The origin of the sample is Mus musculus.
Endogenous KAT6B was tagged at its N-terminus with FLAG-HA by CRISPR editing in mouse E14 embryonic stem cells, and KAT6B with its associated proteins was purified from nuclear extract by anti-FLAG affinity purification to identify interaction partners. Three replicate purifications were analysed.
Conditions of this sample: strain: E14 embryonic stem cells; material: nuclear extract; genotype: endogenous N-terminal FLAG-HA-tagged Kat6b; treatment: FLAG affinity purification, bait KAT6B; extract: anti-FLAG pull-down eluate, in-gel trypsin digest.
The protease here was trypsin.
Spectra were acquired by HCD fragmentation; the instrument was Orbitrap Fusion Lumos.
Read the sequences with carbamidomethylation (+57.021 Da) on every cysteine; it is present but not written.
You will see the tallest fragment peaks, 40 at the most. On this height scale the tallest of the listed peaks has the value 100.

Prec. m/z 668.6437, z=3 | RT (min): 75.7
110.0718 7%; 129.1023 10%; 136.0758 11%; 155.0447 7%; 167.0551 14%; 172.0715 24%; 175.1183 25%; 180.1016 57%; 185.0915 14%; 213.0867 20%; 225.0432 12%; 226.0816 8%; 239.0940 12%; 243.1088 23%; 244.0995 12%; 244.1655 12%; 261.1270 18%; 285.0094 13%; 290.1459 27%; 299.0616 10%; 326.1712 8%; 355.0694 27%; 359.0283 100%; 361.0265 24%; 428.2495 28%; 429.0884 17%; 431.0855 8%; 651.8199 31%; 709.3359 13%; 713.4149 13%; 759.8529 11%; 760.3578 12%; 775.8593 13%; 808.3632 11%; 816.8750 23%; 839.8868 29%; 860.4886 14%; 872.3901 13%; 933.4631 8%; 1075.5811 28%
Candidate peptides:
1. GNAQNTDGAIWQWRDDR isolated at M+1: 90%
Mods: none
Chemical formula: C84H123N29O29
Calculated mass: 2001.9041 Da
Intensity explained: 30%
Cleavages seen: 8 of 16
Neutral mass: 2002.909 Da (M+1 peak)
Stretches of unproven order: G1-N2, G8-D15
Interpreted peaks: b2-NH3 155.0447, b2 172.0715, y1 175.1183, b3-NH3 226.0816, b3 243.1088, y2 290.1459, y10^2 651.8199, y11^2 709.3359, y12^2 759.8529, y12^2+i 760.3578, y13-NH3^2 808.3632, y13^2 816.8750, y14-NH3^2 872.3901
Probably mixed in: IM(+15.99)NTFSVVPSPK/2 at m/z 668.35, with y2 244.1655, b2 261.1270, y4 428.2495, y7 713.4149, y8 860.4886, y10 1075.5811